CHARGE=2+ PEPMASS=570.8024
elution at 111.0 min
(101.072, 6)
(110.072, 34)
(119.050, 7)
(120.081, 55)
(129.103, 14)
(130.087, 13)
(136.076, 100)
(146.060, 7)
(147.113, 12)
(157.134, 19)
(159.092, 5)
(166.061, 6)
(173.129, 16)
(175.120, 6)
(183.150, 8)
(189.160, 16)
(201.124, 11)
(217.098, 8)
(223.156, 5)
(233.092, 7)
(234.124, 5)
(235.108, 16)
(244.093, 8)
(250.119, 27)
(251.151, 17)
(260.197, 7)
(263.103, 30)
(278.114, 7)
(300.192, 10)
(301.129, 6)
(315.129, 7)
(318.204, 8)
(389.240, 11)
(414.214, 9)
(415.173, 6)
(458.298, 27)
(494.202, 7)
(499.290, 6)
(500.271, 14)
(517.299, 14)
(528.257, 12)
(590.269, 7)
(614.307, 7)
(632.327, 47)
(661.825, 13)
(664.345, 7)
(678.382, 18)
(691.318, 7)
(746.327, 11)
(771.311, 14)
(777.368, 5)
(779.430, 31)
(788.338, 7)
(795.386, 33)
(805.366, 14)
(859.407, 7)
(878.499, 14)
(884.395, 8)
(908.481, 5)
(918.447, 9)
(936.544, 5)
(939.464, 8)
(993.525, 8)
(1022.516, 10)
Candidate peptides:
1) FDVTGYPTLK (very high)
Modifications: none | Backbone bonds with an ion: 7 of 9 | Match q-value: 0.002 | Residues the ladder does not order: G5-Y6, P7-T8
Marked peaks:
147.113 → y1
260.197 → y2
458.298 → y4
678.382 → y6
779.430 → y7
878.499 → y8
993.525 → y9
263.103 → b2
129.103 → y1-18
130.087 → y1-17
235.108 → a2
120.081 → imm F
136.076 → imm Y

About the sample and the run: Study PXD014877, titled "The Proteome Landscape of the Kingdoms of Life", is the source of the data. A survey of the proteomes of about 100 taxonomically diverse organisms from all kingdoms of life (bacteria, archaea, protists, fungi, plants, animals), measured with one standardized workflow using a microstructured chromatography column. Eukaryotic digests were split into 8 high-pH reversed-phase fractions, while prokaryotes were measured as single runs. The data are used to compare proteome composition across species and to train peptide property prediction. Experimental condition: organism: Gallus gallus; fraction: high-pH fraction 7. Peptides were produced with trypsin as the protease. The instrument in this experiment was Q Exactive; ions were fragmented by HCD.